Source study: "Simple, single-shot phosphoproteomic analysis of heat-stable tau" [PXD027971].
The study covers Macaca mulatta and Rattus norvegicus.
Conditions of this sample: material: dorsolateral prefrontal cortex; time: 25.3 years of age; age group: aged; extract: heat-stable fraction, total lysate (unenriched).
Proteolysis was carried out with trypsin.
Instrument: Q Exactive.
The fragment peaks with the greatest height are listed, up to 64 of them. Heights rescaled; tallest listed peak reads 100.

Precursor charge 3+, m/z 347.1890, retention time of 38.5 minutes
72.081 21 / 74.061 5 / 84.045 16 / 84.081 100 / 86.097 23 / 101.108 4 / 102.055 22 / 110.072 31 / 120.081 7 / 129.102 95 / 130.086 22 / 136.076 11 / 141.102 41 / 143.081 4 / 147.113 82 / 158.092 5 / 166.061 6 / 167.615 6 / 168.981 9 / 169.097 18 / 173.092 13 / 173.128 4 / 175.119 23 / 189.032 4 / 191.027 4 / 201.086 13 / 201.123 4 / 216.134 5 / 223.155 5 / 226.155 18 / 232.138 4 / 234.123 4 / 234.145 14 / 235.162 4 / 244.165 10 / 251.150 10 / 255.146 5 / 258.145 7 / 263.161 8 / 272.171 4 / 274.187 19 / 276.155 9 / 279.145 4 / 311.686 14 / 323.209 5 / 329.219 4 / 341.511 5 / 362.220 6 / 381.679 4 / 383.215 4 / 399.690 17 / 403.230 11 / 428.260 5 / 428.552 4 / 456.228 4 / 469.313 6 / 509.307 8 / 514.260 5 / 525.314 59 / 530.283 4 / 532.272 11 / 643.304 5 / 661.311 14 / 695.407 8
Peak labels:
y(1): 175.119
y(2): 274.187
y(3): 403.230
y(4): 532.272
y(5): 661.311
y(6)++: 399.690
y(7)++: 456.228
y(1)-NH3: 158.092
y(4)-H2O: 514.260
y(5)-H2O: 643.304
b(3)-NH3: 362.220
a(1): 101.108
p-NH3+++: 341.511
imm(V): 72.081
imm(E-H2O): 84.045
imm(K-NH3): 84.081
imm(L/I): 86.097
imm(E): 102.055
imm(H): 110.072
Candidate: KIHEEEVR, almost certain, 99%
Modified residues: none | Matched intensity: 37% | Bond coverage: 7 of 7 | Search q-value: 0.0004 | Precursor neutral mass: 1038.545 Da